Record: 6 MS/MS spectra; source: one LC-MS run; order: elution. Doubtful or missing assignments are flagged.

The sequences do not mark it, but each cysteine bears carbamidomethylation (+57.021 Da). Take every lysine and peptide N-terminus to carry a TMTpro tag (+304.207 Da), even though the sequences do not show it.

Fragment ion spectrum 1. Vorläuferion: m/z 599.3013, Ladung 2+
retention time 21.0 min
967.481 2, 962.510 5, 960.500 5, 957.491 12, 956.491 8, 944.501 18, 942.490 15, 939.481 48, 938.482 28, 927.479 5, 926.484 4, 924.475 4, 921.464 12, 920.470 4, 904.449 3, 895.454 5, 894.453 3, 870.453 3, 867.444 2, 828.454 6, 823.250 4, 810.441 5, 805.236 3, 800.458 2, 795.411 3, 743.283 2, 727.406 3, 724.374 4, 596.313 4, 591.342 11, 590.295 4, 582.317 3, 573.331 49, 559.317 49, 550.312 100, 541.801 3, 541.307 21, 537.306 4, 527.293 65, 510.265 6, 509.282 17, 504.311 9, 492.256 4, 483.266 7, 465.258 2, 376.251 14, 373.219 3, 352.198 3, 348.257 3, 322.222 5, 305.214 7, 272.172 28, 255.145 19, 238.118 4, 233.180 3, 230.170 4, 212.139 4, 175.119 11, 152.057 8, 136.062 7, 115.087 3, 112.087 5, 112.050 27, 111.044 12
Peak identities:
| m/z | ion |
|---|---|
| 175.119 | y1 +R |
| 272.172 | y2 +P |
| 373.219 | y3 +T |
| 527.293 | y5 +PG |
| 376.251 | b1 +A |
| 504.311 | b2 +Q |
| 255.145 | y2-NH3 |
| 509.282 | y5-H2O |
| 510.265 | y5-NH3 |
| 596.313 | y6-H3PO4 |
| 724.374 | y7-H3PO4 |
| 573.331 | b3-H3PO4 |
| 727.406 | b5-H3PO4 |
| 828.454 | b6-H3PO4 |
| 348.257 | a1 |
| 550.312 | parent-H3PO4^2 |
| 590.295 | parent-H2O^2 |
| 112.087 | Imm-R-NH3 |
| 305.214 | tag ion |
Plausible peptides:
  AQS[+79.9663]PGTPR [99%]
Formula: C41[13C]7H82N13[15N]2O18P
Mass error: +0.4 ppm
Protein: KN motif and ankyrin repeat domain-containing protein 1 (KANK1, Q14678)
Precursor neutral mass: 1196.588 Da
Residues the ladder does not order: P4-G5

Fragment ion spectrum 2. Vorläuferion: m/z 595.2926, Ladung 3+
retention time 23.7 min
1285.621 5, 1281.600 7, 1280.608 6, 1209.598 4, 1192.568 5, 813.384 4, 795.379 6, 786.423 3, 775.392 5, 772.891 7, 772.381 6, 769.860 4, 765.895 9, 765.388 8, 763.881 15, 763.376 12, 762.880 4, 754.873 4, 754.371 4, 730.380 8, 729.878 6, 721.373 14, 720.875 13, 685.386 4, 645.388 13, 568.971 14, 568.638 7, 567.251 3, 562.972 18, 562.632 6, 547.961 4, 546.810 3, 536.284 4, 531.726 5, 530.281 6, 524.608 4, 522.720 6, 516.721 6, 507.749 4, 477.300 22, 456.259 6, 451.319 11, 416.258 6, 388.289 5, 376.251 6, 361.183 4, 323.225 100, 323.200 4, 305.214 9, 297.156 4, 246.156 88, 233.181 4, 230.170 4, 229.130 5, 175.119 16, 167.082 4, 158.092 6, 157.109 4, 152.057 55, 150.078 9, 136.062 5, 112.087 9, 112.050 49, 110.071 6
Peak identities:
| m/z | ion |
|---|---|
| 175.119 | y1 +R |
| 246.156 | y2 +A |
| 361.183 | y3 +D |
| 376.251 | b1 +A |
| 477.300 | b2 +T |
| 645.388 | b4 +PA |
| 769.860 | b11^2 |
| 157.109 | y1-H2O |
| 158.092 | y1-NH3 |
| 229.130 | y2-NH3 |
| 813.384 | y7-NH3 |
| 1209.598 | y11-H3PO4 |
| 720.875 | b11-H3PO4^2 |
| 562.632 | parent-H3PO4^3 |
| 297.156 | internal-PAQ |
| 112.087 | Imm-R-NH3 |
| 305.214 | tag ion |
| 721.373 | b11-H3PO4^2+i |
Plausible peptides:
  ATPAQT[+79.9663]PRSEDAR [90%]
  ATPAQTPRS[+79.9663]EDAR [10%]
Too few site-determining ions to place the modification firmly.
Formula: C64[13C]7H120N21[15N]2O28P
Mass error: -1.5 ppm
Protein: DNA replication licensing factor MCM4 (MCM4, P33991)
Precursor neutral mass: 1782.856 Da
Residues the ladder does not order: P3-A4, Q5-E10

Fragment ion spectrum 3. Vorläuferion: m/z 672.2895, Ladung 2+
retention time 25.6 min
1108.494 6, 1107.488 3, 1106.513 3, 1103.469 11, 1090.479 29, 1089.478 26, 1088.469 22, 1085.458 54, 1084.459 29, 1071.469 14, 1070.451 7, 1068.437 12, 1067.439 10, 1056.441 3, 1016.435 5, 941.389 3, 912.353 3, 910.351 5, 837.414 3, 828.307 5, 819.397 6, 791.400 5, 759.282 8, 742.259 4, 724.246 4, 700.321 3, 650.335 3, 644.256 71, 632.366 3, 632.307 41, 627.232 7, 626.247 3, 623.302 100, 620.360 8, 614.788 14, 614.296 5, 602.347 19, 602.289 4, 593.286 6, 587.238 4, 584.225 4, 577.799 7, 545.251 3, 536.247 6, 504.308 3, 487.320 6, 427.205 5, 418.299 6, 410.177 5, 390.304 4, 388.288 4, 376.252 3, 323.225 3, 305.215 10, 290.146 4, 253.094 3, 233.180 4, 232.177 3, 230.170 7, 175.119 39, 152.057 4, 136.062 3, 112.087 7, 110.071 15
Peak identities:
| m/z | ion |
|---|---|
| 175.119 | y1 +R |
| 290.146 | y2 +D |
| 427.205 | y3 +H |
| 587.238 | y4 +C |
| 644.256 | y5 +G |
| 759.282 | y6 +D |
| 418.299 | b1 +L |
| 700.321 | b3 +S[+79.9663]D |
| 410.177 | y3-NH3 |
| 626.247 | y5-H2O |
| 627.232 | y5-NH3 |
| 742.259 | y6-NH3 |
| 828.307 | y7-H3PO4 |
| 487.320 | b2-H3PO4 |
| 602.347 | b3-H3PO4 |
| 819.397 | b5-H3PO4 |
| 536.247 | b7-H3PO4^2 |
| 390.304 | a1 |
| 623.302 | parent-H3PO4^2 |
| 253.094 | internal-HD |
| 110.071 | Imm-H |
| 112.087 | Imm-R-NH3 |
| 305.215 | tag ion |
Plausible peptides:
  LS[+79.9663]DGCHDR [99%]
Formula: C44[13C]7H84N15[15N]2O21PS
Mass error: -1.3 ppm
Protein: WW domain-containing adapter protein with coiled-coil (WAC, Q9BTA9)
Precursor neutral mass: 1342.564 Da
Residues the ladder does not order: none

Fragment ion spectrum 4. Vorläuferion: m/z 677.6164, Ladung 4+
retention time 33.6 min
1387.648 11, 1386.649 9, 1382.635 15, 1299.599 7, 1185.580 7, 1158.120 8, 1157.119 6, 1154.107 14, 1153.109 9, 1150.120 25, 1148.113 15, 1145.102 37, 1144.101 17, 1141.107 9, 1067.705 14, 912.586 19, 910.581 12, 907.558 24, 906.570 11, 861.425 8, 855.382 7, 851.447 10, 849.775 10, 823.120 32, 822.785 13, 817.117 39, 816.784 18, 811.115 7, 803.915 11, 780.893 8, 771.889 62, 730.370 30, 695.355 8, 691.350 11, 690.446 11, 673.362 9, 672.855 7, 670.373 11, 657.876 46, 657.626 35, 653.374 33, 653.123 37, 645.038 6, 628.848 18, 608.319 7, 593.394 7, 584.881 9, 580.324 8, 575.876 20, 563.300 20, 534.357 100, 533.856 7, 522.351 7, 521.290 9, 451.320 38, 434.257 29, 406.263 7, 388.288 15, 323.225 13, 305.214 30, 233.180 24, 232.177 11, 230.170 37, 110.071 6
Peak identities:
| m/z | ion |
|---|---|
| 451.320 | y1 +K |
| 1067.705 | y4 +PSK |
| 534.357 | y4^2 |
| 434.257 | b1 +E |
| 521.290 | b2 +S |
| 608.319 | b3 +S |
| 695.355 | b4 +S |
| 855.382 | b5 +C |
| 672.855 | b7^2 +GK |
| 730.370 | b8^2 +D |
| 575.876 | y5-H3PO4^2 |
| 771.889 | b9-H3PO4^2 |
| 406.263 | a1 |
| 580.324 | a3 |
| 653.123 | parent-H3PO4^4 |
| 673.362 | parent-NH3^4 |
| 305.214 | tag ion |
| 653.374 | parent-H3PO4^4+i |
Plausible peptides:
  ESSSCGKDT[+79.9663]PSKK [99%]
Formula: C87[13C]28H196N21[15N]8O39PS
Mass error: -1.5 ppm
Protein: mRNA cap guanine-N(7) methyltransferase (RNMT, O43148)
Precursor neutral mass: 2706.436 Da
Residues the ladder does not order: G6-K7, P10-K12

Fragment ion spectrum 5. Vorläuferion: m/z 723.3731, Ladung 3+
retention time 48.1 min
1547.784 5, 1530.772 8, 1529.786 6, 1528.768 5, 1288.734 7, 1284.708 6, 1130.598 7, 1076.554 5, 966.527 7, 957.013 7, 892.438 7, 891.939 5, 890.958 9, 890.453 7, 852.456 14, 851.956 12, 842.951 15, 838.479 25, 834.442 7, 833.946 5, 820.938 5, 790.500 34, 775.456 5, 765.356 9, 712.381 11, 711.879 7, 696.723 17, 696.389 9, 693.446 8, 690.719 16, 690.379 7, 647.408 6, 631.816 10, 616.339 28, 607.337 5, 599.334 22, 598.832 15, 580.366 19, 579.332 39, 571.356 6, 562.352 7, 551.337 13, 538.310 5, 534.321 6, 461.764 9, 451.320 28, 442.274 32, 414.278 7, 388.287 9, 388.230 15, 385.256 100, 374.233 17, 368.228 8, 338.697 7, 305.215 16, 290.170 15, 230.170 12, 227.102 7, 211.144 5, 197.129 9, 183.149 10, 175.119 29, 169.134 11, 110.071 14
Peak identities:
| m/z | ion |
|---|---|
| 451.320 | y1 +K |
| 580.366 | y2 +E |
| 693.446 | y3 +L |
| 790.500 | y4 +P |
| 442.274 | b1 +H |
| 579.332 | b2 +H |
| 290.170 | b2^2 |
| 338.697 | b3^2 +P |
| 775.456 | b4 +V |
| 388.230 | b4^2 |
| 461.764 | b5^2 +F |
| 562.352 | y2-H2O |
| 414.278 | a1 |
| 551.337 | a2 |
| 690.719 | parent-H3PO4^3 |
| 110.071 | Imm-H |
| 305.215 | tag ion |
Plausible peptides:
  HHPVFSSS[+79.9663]DPLEK [40%]
  HHPVFSS[+79.9663]SDPLEK [30%]
  HHPVFS[+79.9663]SSDPLEK [25%]
Too few site-determining ions to place the modification firmly.
Protein: Inactive tyrosine-protein kinase PRAG1 (PRAG1, Q86YV5)
Precursor neutral mass: 2167.097 Da

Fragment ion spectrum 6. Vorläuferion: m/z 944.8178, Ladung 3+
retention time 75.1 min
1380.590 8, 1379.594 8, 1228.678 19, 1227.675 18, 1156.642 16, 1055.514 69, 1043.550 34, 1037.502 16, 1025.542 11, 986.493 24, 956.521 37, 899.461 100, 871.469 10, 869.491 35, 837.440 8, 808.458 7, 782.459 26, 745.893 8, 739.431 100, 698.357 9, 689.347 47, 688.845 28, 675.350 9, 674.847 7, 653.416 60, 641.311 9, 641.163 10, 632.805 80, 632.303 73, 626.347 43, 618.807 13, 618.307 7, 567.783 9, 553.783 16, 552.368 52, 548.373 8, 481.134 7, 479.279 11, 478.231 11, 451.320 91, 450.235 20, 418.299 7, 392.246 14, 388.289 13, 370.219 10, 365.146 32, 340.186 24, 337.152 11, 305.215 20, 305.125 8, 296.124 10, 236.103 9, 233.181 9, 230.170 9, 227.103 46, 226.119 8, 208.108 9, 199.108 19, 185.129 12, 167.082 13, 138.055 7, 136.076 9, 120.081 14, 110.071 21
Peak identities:
| m/z | ion |
|---|---|
| 451.320 | y1 +K |
| 552.368 | y2 +T |
| 653.416 | y3 +T |
| 782.459 | y4 +E |
| 869.491 | y5 +S |
| 956.521 | y6 +S |
| 1043.550 | y7 +S |
| 1156.642 | y8 +L |
| 1227.675 | y9 +A |
| 392.246 | b1 +S |
| 479.279 | b2 +S |
| 626.347 | b3 +F |
| 739.431 | b4 +L |
| 899.461 | b5 +C |
| 986.493 | b6 +S |
| 1379.594 | b9 +S[+79.9663]PE |
| 1025.542 | y7-H2O |
| 1055.514 | b7-H3PO4 |
| 871.469 | a5 |
| 185.129 | internal-IA |
| 199.108 | internal-PE-CO |
| 227.103 | internal-PE |
| 340.186 | internal-PEL |
| 481.134 | internal-SS[+79.9663]PE |
| 120.081 | Imm-F |
| 305.215 | tag ion |
| 1228.678 | y9+i |
| 1380.590 | b9+i |
Plausible peptides:
  SSFLCSS[+79.9663]PELIALSSSETTK [98%]
Formula: C107[13C]14H201N24[15N]4O44PS
Mass error: +5.5 ppm
Protein: 1-phosphatidylinositol 4,5-bisphosphate phosphodiesterase eta-1 (PLCH1, Q4KWH8)
Precursor neutral mass: 2831.432 Da
Residues the ladder does not order: S7-E9

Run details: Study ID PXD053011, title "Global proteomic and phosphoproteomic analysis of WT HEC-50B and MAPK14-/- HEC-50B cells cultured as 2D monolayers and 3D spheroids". Material from Homo sapiens was analysed. Recorded for this sample: strain: HEC-50B; material: cells; time: 12 days culture; extract: phosphopeptides (Fe-NTA enrichment); mixed conditions: wild type and MAPK14 knockout, 2D monolayer and 3D spheroid; fraction: 4. The sample was digested using trypsin. Instrument: Orbitrap Exploris 480, HCD.